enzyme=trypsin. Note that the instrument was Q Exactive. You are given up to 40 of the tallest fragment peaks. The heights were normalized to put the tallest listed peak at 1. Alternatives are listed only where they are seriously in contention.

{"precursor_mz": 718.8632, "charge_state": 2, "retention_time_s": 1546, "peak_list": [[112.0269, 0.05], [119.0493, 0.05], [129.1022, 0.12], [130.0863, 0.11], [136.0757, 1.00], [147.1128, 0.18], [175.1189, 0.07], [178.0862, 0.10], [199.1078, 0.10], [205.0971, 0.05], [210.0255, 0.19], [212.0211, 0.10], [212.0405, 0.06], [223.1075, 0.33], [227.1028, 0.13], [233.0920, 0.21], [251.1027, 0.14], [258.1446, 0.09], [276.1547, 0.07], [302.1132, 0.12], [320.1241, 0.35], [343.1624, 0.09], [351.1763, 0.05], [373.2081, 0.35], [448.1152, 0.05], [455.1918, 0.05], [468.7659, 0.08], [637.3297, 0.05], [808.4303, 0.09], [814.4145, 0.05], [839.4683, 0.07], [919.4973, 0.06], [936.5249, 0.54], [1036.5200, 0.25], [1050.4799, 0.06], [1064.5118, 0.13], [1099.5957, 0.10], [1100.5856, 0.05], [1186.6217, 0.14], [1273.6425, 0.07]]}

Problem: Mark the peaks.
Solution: 129.1022 (y1-H2O) | 130.0863 (y1-NH3) | 136.0757 (immonium Y) | 147.1128 (y1) | 199.1078 (int(PE-CO)) | 223.1075 (a2) | 227.1028 (int(PE)) | 233.0920 (b2-H2O) | 251.1027 (b2) | 258.1446 (y2-H2O) | 276.1547 (y2) | 320.1241 (b3-H2O) | 373.2081 (y3) | 468.7659 (y8 2+) | 637.3297 (y11 2+) | 839.4683 (y7) | 919.4973 (y8-NH3) | 936.5249 (y8) | 1036.5200 (a9) | 1064.5118 (b9) | 1099.5957 (y9) | 1186.6217 (y10) | 1273.6425 (y11)

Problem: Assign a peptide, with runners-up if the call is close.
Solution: YSSYPNRPVPEK (confidence 99%)

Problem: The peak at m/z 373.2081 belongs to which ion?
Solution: m/z 373.2081: y3, the last 3 residues (PEK), charge 1+.

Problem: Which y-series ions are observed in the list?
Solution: y1, y2, y3, y7, y8, y9, y10 and y11.

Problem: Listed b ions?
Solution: b2 and b9.

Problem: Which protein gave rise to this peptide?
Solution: Photosystem II lipoprotein Psb27 (psb27, Q31RE4), residues 102 to 113; it is shared, with other genes numbering 1.